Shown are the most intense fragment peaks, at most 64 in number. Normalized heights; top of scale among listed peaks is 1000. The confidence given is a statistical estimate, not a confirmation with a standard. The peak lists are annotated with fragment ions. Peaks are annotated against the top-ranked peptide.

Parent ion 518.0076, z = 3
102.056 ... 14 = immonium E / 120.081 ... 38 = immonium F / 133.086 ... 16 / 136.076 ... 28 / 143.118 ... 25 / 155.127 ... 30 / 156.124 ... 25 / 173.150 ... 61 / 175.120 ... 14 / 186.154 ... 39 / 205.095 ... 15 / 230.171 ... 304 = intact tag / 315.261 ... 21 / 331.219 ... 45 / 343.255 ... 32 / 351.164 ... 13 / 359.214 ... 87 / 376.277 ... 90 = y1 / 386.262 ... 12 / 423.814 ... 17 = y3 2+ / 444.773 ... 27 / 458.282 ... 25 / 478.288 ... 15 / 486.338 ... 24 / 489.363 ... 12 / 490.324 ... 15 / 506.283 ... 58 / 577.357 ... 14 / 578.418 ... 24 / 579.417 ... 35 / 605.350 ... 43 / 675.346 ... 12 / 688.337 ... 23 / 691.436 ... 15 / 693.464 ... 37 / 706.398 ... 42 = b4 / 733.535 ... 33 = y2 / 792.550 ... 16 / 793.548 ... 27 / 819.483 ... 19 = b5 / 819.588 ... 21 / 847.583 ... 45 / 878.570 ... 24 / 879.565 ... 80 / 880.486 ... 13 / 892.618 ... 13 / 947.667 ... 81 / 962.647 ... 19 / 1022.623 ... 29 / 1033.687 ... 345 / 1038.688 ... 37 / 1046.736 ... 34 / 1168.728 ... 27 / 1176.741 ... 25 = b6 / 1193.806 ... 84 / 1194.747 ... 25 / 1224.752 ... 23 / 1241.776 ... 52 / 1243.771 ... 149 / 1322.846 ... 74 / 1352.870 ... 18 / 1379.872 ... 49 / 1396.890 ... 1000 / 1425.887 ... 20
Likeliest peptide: [TMT6plex]-SIEFLK[TMT6plex]K[TMT6plex]
How sure: fairly confident, 90%
Chemical formula: C65[13C]12H129N12[15N]3O17
Calculated mass: 1551.0005 Da
Precursor mass error: +0.3 ppm
Intensity explained: 16%
Cleavages seen: 3 of 6
Taxon: Cupriavidus necator
Measured neutral mass: 1551.001 Da
Residues whose order the peaks leave open: S1-F4

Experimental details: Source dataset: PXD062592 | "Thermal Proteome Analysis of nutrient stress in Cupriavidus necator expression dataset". The sample originates from Cupriavidus necator H16. Recorded for this sample: strain: H16; material: cells. Cleaved with trypsin. The spectra were recorded on Q Exactive. The software merged each recognised isotope cluster into one peak at charge 1.